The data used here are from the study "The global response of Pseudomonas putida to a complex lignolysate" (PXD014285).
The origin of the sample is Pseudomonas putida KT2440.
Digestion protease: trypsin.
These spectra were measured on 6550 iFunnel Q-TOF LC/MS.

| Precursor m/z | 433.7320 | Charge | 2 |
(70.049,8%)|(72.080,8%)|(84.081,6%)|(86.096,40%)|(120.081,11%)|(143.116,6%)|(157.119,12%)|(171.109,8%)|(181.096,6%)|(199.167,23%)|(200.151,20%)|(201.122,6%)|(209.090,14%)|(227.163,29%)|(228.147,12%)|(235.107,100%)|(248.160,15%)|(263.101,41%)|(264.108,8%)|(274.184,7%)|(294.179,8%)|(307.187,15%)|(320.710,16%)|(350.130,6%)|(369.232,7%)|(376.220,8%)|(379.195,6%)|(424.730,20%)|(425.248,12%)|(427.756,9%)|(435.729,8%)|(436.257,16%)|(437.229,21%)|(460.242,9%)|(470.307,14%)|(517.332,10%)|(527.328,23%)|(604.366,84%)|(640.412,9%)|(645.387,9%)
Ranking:
1. DFSAVVTK	fairly high
Elemental formula: C39H63N9O13; Precursor mass error: -5.9 ppm; Explained intensity: 46%; Backbone bonds with an ion: 4 of 7; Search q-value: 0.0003; From protein: Branched-chain amino acid ABC transporter, periplasmic amino acid-binding protein (BraC-like) (PP_4867, Q88DF8); Position in protein: 208-215; Protein's organism: Pseudomonas putida; Stretches of unproven order: A4-V6, T7-K8
Explained peaks:
- Imm-V, 72.080
- Imm-K-NH3, 84.081
- Imm-F, 120.081
- int(VT), 201.122
- a2+, 235.107
- y2+, 248.160
- b2+, 263.101
- b3+, 350.130
- y7++, 376.220
- parent-H2O++, 424.730
- y5+, 517.332
- y6+, 604.366